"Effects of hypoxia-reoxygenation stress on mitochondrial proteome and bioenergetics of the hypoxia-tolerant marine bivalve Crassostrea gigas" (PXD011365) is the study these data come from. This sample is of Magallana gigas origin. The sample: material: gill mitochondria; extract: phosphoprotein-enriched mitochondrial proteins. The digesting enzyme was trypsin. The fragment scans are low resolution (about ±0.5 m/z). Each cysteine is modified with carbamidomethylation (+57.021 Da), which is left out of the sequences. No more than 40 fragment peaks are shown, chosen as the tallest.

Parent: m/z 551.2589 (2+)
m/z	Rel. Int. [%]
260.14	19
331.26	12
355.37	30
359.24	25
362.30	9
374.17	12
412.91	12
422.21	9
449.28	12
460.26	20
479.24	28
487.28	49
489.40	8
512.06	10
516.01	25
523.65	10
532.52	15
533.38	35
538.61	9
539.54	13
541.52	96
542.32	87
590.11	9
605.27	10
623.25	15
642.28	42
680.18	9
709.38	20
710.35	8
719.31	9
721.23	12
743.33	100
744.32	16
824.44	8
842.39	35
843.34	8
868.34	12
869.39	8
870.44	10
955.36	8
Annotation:
| m/z | ion |
|---|---|
| 422.21 | y4 |
| 479.24 | y5 |
| 642.28 | y6 |
| 743.33 | y7 |
| 842.39 | y8 |
| 487.28 | y9(2+) |
| 260.14 | b3 |
| 359.24 | b4 |
| 460.26 | b5 |
| 623.25 | b6 |
| 680.18 | b7 |
| 868.34 | b9 |
| 955.36 | b10 |
| 824.44 | y8-18 |
| 605.27 | b6-18 |
| 719.31 | b8-18 |
| 331.26 | a4 |
| 744.32 | y7 M+1 |
| 843.34 | y8 M+1 |
| 869.39 | b9 M+1 |
Best match: GAMVTYGGMSK (99%)
Chemical formula: C46H76N12O15S2 | Precursor error: +3.4 ppm | Share of listed intensity explained: 50% | Bond coverage: 8 of 10 | Neutral mass: 1100.503 Da | Order not shown by the fragments: G1-A2, G8-M9